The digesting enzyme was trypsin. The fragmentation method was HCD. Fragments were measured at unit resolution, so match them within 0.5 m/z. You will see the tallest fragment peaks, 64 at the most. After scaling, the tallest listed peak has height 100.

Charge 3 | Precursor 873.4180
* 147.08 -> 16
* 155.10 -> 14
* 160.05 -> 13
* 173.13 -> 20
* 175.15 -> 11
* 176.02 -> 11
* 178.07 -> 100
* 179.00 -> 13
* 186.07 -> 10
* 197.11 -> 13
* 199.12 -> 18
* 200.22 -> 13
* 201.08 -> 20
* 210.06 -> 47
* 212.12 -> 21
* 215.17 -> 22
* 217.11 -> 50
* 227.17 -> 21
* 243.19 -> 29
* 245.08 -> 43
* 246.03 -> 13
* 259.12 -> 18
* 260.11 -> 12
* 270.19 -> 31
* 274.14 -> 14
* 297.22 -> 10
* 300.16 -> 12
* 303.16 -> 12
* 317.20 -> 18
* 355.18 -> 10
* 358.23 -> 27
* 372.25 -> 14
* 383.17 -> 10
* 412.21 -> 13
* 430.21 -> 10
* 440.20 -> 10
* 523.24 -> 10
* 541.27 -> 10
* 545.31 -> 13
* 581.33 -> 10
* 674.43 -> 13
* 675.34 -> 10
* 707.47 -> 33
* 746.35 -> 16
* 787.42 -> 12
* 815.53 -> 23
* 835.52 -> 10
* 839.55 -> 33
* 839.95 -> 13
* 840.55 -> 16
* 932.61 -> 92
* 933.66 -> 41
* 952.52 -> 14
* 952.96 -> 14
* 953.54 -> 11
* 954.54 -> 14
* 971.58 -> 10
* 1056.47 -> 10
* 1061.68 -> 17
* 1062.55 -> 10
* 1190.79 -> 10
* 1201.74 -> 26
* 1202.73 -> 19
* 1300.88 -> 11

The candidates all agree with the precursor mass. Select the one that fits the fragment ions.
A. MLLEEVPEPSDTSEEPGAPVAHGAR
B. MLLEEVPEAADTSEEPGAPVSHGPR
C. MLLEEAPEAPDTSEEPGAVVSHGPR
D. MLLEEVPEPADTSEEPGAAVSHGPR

A fits best. Matches (b and y ions) = 13 for A, 5 for B, 5 for C and 5 for D.

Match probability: 99%
Ion assignments:
y10	932.61
a2	217.11
b2	245.08
y10 isotope	933.66
y7	707.47
y17²⁺	839.55
b3	358.23
b2-H2O	227.17
y11	1061.68
y19²⁺	952.52
y3	303.16
y1	175.15
y4	440.20
y11 isotope	1062.55
y9	835.52
y12	1190.79